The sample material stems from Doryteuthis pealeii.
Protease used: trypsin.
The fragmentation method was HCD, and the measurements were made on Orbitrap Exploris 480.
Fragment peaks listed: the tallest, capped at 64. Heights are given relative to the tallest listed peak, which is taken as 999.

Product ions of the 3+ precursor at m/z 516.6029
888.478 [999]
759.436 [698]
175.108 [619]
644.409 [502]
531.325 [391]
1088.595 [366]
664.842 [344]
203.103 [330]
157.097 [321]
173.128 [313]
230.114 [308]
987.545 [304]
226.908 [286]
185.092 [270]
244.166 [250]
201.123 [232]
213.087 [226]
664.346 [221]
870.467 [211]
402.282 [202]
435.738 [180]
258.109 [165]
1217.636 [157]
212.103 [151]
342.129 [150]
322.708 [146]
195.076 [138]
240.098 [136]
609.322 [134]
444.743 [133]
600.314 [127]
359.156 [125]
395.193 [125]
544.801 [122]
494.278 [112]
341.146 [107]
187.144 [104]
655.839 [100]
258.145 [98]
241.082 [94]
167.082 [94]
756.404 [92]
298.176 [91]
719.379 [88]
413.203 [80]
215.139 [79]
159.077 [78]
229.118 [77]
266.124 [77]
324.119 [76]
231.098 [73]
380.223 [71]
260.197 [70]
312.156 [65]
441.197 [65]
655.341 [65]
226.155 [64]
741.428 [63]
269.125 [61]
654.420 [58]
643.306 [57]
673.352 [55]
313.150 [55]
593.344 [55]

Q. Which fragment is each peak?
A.
402.282	y3
531.325	y4
644.409	y5
322.708	y5++
759.436	y6
380.223	y6++
888.478	y7
444.743	y7++
987.545	y8
494.278	y8++
1088.595	y9
544.801	y9++
1217.636	y10
609.322	y10++
673.352	y11++
203.103	b2
741.428	y6-H2O
870.467	y7-H2O
435.738	y7-H2O++
600.314	y10-H2O++
664.346	y11-H2O++
664.842	y11-NH3++
185.092	b2-H2O
313.150	b3-H2O
175.108	a2
173.128	internal-TV-CO
201.123	internal-TV
212.103	internal-TQ-H2O
213.087	internal-ET-H2O
229.118	internal-VE
230.114	internal-TQ
231.098	internal-ET
240.098	internal-QE-H2O
258.109	internal-QE
341.146	internal-TQE-H2O
359.156	internal-TQE

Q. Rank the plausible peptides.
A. TTQETVEDLERVK
Estimated confidence: 99%
Alternative assignments: n/a